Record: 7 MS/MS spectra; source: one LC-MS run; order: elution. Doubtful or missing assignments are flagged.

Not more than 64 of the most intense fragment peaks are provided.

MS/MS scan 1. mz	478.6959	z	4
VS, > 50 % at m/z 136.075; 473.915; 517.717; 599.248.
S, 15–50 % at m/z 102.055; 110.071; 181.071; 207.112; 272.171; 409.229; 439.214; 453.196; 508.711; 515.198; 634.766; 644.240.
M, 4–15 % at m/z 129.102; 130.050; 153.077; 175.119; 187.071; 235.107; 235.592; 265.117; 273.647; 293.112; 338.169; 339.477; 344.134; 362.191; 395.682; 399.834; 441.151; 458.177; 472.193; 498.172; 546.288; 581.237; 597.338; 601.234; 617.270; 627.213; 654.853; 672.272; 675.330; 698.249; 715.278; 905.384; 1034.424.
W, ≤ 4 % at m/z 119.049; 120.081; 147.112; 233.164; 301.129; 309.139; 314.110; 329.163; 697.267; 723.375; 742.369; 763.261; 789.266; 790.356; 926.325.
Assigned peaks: 175.119: y1, 272.171: y2, 409.229: y3, 546.288: y4, 273.647: y4(2+), 675.330: y5, 338.169: y5(2+), 790.356: y6, 395.682: y6(2+), 905.384: y7, 453.196: y7(2+), 1034.424: y8, 517.717: y8(2+), 599.248: y9(2+), 399.834: y9(3+), 634.766: y10(2+), 181.071: b1, 344.134: b2, 458.177: b3, 515.198: b4, 644.240: b5, 715.278: b6, 329.163: y5-H2O(2+), 508.711: y8-H2O(2+), 441.151: b3-NH3, 498.172: b4-NH3, 627.213: b5-NH3, 314.110: b5-NH3(2+), 697.267: b6-H2O, 698.249: b6-NH3, 153.077: a1, 187.071: internal GE, 207.112: internal AY-CO, 235.107: internal AY, 265.117: internal YE-CO, 293.112: internal YE, 102.055: immonium E, 110.071: immonium H, 136.075: immonium Y
Shortlist:
* (carb)-HYNGEAYEDDEHHPR, probability 0.99
Explained intensity: 78%

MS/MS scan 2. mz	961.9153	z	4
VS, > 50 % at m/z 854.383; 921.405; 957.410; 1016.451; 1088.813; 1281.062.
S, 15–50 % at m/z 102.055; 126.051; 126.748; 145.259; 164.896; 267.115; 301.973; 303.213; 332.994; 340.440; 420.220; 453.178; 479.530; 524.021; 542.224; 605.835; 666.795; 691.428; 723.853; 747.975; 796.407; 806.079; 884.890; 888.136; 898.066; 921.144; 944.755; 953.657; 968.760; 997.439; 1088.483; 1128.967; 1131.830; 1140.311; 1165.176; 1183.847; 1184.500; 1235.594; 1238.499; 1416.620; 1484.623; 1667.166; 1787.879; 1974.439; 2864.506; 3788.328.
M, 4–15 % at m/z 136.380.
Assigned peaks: 303.213: y2, 796.407: y7, 723.853: y13(2+), 1281.062: y22(2+), 854.383: y22(3+), 1416.620: y25(2+), 944.755: y25(3+), 997.439: y27(3+), 1016.451: y28(3+), 1183.847: y33(3+), 888.136: y33(4+), 453.178: b4, 267.115: a2, 957.410: precursor-NH3(4+), 102.055: immonium E
Shortlist:
* YMGTESQGSAAAEPEDDSFHWTPHTSVEPGHSDKR with an M+1 precursor, probability 0.45
* YMGTESQ(deam)GSAAAEPEDDSFHWTPHTSVEPGHSDKR, probability 0.45

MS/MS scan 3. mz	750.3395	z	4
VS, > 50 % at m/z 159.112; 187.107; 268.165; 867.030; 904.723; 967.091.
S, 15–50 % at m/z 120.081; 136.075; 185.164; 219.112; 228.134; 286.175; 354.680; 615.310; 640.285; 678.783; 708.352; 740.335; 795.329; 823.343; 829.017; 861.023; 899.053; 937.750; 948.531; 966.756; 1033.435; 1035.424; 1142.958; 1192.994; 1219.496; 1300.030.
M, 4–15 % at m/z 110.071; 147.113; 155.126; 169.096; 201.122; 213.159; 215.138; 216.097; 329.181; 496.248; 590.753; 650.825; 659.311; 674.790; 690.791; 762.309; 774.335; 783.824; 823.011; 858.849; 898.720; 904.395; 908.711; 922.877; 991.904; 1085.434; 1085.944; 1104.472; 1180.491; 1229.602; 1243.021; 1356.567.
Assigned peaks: 496.248: y4, 659.311: y5, 774.335: y6, 1033.435: y8, 1104.472: y9, 1219.496: y10, 1356.567: y11, 678.783: y11(2+), 922.877: y15(2+), 1085.434: y18(2+), 1142.958: y19(2+), 762.309: y19(3+), 795.329: y20(3+), 1243.021: y21(2+), 829.017: y21(3+), 1300.030: y22(2+), 867.030: y22(3+), 904.723: y23(3+), 937.750: y24(3+), 966.756: y25(3+), 187.107: b2, 286.175: b3, 169.096: b2-H2O, 268.165: b3-H2O, 159.112: a2, 185.164: internal VI-CO, 201.122: internal TV, 213.159: internal VI, 216.097: internal NT, 228.134: internal IN, 329.181: internal INT, 110.071: immonium H, 136.075: immonium Y, 967.091: y25(3+) iso1, 1085.944: y18(2+) iso1
Shortlist:
* VSVINTVDTSHEDMIHDAQMDYYGTR with an M+1 precursor, probability 0.90
Explained intensity: 69%

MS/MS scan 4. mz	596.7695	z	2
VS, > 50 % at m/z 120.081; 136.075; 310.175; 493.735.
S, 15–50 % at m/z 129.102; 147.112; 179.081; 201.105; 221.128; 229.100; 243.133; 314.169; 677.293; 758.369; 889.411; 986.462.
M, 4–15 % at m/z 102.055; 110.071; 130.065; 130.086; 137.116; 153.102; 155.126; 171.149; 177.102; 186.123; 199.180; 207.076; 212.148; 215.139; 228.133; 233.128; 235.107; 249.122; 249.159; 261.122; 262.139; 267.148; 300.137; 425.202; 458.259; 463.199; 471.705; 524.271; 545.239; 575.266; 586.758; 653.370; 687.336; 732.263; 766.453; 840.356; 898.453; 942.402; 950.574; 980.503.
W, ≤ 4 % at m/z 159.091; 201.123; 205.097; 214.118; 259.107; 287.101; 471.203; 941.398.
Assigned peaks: 147.112: y1, 310.175: y2, 425.202: y3, 524.271: y4, 687.336: y5, 758.369: y6, 889.411: y7, 986.462: y8, 493.735: y8(2+), 207.076: b1, 129.102: y1-H2O, 130.086: y1-NH3, 179.081: a1, 201.105: internal PM-CO, 229.100: internal PM, 235.107: internal AY, 300.137: internal PMA, 463.199: internal PMAY, 677.293: internal PMAYVD, 136.075: immonium Y
Shortlist:
* (carb)-YPMAYVDYK, probability 0.99
Explained intensity: 57%

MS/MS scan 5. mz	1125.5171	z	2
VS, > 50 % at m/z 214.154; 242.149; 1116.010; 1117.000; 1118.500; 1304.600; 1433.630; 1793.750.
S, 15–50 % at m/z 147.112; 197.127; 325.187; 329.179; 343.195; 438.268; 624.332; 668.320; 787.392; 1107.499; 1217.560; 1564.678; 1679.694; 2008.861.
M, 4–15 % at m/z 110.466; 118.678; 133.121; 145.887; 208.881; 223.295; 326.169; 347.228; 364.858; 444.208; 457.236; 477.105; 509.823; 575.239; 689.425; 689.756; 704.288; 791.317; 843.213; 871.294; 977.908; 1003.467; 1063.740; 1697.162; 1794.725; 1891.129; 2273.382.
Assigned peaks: 147.112: y1, 347.228: y3, 624.332: y5, 787.392: y6, 1003.467: y8, 1118.500: y9, 1217.560: y10, 1304.600: y11, 1433.630: y12, 1564.678: y13, 1679.694: y14, 1793.750: y15, 242.149: b2, 343.195: b3, 325.187: b3-H2O, 326.169: b3-NH3, 438.268: b4-H2O, 668.320: b6-NH3, 214.154: a2, 1116.010: precursor-H2O(2+), 329.179: internal TLN, 444.208: internal TLND
Shortlist:
* QITLNDMESVDSEYYNSLK with an M+1 precursor, probability 0.90
Explained intensity: 69%

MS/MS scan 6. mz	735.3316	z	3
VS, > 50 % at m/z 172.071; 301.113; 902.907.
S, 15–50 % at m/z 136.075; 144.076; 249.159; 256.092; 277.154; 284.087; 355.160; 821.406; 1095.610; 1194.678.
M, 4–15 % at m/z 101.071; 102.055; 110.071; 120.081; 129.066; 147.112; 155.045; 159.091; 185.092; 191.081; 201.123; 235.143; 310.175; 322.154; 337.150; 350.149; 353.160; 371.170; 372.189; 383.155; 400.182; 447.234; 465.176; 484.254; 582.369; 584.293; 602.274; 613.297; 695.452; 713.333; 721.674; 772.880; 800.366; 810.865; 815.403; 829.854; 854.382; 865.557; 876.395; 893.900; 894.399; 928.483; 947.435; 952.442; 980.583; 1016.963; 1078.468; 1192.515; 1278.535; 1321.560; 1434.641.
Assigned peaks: 147.112: y1, 310.175: y2, 447.234: y3, 584.293: y4, 713.333: y5, 876.395: y6, 947.435: y7, 1078.468: y8, 1192.515: y9, 1321.560: y10, 1434.641: y11, 810.865: y12(2+), 854.382: y13(2+), 902.907: y14(2+), 602.274: y14(3+), 952.442: y15(2+), 1016.963: y16(2+), 172.071: b1, 301.113: b2, 400.182: b3, 893.900: y14-H2O(2+), 894.399: y14-NH3(2+), 284.087: b2-NH3, 383.155: b3-NH3, 144.076: a1, 372.189: a3, 185.092: internal PS, 353.160: internal PSW-H2O, 371.170: internal PSW, 484.254: internal PSWL, 613.297: internal PSWLE, 101.071: immonium Q, 102.055: immonium E, 110.071: immonium H, 136.075: immonium Y, 159.091: immonium W
Shortlist:
* (carb)-QEVPSWLENMAYEHHYK, probability 0.99
Explained intensity: 61%

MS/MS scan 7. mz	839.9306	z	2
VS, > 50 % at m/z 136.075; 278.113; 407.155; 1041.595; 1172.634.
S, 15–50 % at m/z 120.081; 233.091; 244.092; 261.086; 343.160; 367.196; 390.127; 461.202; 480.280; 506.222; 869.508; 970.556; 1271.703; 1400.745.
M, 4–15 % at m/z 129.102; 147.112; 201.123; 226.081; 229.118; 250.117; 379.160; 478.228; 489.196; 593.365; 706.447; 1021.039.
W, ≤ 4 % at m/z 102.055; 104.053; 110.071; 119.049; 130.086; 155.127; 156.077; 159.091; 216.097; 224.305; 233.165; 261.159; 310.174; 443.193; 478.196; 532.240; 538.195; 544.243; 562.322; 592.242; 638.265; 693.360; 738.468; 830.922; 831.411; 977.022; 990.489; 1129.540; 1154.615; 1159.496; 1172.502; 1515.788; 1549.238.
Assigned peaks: 147.112: y1, 310.174: y2, 367.196: y3, 480.280: y4, 593.365: y5, 706.447: y6, 869.508: y7, 970.556: y8, 1041.595: y9, 1172.634: y10, 1271.703: y11, 1400.745: y12, 278.113: b2, 407.155: b3, 506.222: b4, 129.102: y1-H2O, 130.086: y1-NH3, 1154.615: y10-H2O, 261.086: b2-NH3, 390.127: b3-NH3, 489.196: b4-NH3, 250.117: a2, 379.160: a3, 478.228: a4, 830.922: precursor-NH3(2+), 201.123: internal EV-CO, 216.097: internal NE-CO, 226.081: internal NE-H2O, 229.118: internal EV, 244.092: internal NE, 343.160: internal NEV, 102.055: immonium E, 104.053: immonium M, 136.075: immonium Y
Shortlist:
* YNEVMATYLLLGYK with an M+1 precursor, probability 0.90
Explained intensity: 87%

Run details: Species: Homo sapiens. The proteins had been digested by trypsin. Fragmentation used: HCD.